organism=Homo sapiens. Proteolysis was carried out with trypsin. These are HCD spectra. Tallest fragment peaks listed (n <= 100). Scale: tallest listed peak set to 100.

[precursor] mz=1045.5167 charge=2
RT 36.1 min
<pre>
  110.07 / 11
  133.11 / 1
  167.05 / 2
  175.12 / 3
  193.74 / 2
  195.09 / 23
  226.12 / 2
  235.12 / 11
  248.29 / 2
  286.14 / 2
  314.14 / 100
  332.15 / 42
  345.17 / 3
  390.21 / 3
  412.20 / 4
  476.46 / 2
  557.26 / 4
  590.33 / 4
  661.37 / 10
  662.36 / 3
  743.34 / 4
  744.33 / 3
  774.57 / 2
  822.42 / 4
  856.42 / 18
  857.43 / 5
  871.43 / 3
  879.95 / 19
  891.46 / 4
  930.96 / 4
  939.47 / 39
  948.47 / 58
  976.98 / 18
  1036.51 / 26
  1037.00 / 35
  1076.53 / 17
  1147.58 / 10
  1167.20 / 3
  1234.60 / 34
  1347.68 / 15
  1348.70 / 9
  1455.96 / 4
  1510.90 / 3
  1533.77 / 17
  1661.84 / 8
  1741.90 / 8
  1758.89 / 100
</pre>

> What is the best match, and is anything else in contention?
HGHPQWLSAGQTEASLSQR (very strong)

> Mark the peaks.
imm. H (110.07), y1 (175.12), b2 (195.09), internal PQ (226.12), internal HP (235.12), b3-H2O (314.14), b3 (332.15), y3 (390.21), internal PQW (412.20), b5 (557.26), y5 (590.33), y6 (661.37), b6 (743.34), y15-H2O++ (822.42), b7 (856.42), y16-NH3++ (871.43), y16++ (879.95), y8 (891.46), y17-H2O++ (939.47), y17++ (948.47), y18++ (976.98), precursor-H2O++ (1036.51), precursor-NH3++ (1037.00), y10 (1076.53), y11 (1147.58), y12 (1234.60), y13 (1347.68), y14 (1533.77), y15 (1661.84), y16 (1758.89)

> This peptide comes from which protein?
Autophagy-related protein 9B (ATG9B, Q674R7), residues 680 to 698.

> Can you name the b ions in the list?
b2, b3, b5, b6 and b7.

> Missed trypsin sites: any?
No missed cleavages.

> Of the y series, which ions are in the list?
y1, y3, y5, y6, y8, y10, y11, y12, y13, y14, y15, y16, y17 and y18.